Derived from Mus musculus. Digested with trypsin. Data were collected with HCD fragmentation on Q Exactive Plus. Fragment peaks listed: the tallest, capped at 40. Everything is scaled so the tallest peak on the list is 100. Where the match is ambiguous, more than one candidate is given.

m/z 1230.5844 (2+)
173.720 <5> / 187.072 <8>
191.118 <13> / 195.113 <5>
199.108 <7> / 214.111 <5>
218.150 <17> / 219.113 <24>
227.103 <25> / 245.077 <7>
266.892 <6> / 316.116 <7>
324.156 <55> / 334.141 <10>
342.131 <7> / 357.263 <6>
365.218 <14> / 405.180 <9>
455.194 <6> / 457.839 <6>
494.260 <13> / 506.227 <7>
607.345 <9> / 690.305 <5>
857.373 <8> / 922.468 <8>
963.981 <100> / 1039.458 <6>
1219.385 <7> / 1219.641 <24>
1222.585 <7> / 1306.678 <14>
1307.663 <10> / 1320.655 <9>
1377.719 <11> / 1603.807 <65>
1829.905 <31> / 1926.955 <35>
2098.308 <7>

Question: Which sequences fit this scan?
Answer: AFADEPPEPEASPSLWEIEFAK
Posterior probability: 0.99

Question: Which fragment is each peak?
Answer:
218.150 → y2+ +AK
365.218 → y3+ +F
494.260 → y4+ +E
607.345 → y5+ +I
922.468 → y7+ +WE
1219.641 → y10+ +PSL
1306.678 → y11+ +S
1377.719 → y12+ +A
1603.807 → y14+ +PE
1829.905 → y16+ +PE
1926.955 → y17+ +P
963.981 → y17++
219.113 → b2+ +AF
405.180 → b4+ +AD
857.373 → b8+
191.118 → a2+
187.072 → int AD
195.113 → int PP
199.108 → int EP-CO
227.103 → int EP
245.077 → int DE
316.116 → int ADE
324.156 → int EPP
334.141 → int FAD
342.131 → int DEP

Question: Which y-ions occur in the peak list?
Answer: y2, y3, y4, y5, y7, y10, y11, y12, y14, y16 and y17.